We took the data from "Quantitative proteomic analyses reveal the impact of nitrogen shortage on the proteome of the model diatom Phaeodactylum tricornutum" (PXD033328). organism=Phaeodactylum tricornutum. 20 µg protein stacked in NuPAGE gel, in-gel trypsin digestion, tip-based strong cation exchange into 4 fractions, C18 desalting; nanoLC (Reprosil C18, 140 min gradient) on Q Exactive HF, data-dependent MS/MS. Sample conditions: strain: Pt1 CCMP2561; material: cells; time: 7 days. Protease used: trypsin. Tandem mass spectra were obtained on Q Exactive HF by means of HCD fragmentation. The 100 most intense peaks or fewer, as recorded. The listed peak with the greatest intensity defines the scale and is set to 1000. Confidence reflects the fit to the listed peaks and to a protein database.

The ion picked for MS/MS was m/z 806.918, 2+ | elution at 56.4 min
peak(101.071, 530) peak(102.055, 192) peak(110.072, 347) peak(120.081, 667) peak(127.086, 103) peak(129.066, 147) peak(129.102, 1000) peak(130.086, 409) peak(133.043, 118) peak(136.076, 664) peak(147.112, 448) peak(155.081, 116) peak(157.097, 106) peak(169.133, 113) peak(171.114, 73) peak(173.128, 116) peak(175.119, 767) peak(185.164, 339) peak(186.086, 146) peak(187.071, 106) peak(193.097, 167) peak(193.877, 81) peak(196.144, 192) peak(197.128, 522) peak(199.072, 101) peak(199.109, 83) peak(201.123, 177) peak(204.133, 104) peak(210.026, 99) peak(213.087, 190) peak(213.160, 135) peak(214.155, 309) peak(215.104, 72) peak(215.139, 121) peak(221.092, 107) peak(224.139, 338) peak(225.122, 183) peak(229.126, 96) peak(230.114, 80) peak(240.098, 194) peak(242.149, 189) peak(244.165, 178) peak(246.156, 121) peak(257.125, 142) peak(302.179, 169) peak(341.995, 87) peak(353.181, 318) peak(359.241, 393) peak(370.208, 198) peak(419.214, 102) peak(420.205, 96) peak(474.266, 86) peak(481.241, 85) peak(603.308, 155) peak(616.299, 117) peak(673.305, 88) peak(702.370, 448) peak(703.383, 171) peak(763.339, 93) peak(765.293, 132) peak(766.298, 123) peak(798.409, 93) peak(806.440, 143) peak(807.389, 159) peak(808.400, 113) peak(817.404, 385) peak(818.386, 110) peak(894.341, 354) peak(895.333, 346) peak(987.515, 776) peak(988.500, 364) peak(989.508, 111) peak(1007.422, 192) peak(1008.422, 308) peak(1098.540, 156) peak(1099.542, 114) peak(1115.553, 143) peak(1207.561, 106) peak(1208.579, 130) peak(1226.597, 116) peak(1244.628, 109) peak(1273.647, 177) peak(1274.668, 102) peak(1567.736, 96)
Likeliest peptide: QLQQQGLDVEDLAR, 0.99
Theoretical neutral mass: 1611.8216 Da
Cleavages seen: 10 of 13
Protein match: Ribulose-1,5-bisphosphate carboxylase/oxygenase small subunit N-methyltransferase I (rbcMT, B5Y418)
Protein's organism: Phaeodactylum tricornutum
Residues the ladder does not order: Q1-L2, G6-L7
Ion assignments:
175.119  y1
246.156  y2
359.241  y3
474.266  y4
603.308  y5
702.370  y6
817.404  y7
987.515  y9
242.149  b2
370.208  b3
229.126  y2-17
1098.540  y10-17
1226.597  y11-17
224.139  b2-18
225.122  b2-17
353.181  b3-17
481.241  b4-17
101.071  a1
214.155  a2
798.409  p-17^2
102.055  Imm-E
1099.542  y10-17 M+1